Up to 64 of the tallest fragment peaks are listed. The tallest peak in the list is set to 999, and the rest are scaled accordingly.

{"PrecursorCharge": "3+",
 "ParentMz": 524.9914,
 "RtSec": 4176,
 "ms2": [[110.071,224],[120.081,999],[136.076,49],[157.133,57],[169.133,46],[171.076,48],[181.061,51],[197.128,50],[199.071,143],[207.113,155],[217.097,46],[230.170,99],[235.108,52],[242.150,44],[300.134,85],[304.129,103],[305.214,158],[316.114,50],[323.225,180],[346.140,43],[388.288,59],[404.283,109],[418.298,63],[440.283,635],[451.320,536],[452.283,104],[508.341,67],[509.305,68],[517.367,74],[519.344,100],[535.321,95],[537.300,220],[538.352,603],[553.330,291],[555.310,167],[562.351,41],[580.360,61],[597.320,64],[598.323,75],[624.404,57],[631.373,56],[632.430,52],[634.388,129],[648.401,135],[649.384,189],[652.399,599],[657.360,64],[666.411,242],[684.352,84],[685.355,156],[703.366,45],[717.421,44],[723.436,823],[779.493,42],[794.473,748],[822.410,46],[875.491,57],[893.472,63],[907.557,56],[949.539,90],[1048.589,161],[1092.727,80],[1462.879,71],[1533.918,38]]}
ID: [TMTpro]-FTVAALQSK[TMTpro] (very high)
Modifications: a TMTpro tag on the N-terminus and a TMTpro tag on K9; Mass error: -0.5 ppm; Matched intensity: 57%; Observed mass: 1571.952 Da; Order not shown by the fragments: none
Peaks accounted for: 451.320: y1, 538.352: y2, 666.411: y3, 779.493: y4, 452.283: b1, 553.330: b2, 652.399: b3, 723.436: b4, 794.473: b5, 907.557: b6, 648.401: y3-H2O, 649.384: y3-NH3, 535.321: b2-H2O, 634.388: b3-H2O, 624.404: a3, 242.150: internal LQ, 120.081: immonium F, 305.214: tag ion

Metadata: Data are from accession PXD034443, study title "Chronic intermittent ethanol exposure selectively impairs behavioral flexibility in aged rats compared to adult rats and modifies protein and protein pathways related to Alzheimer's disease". Origin (species): Rattus norvegicus. Sample conditions: material: hippocampus; time: young adult (8 weeks old at start); tmt mix: ethanol gavage and water gavage rats; fraction: 20. The enzyme used for digestion was trypsin. Source instrument: Q Exactive HF.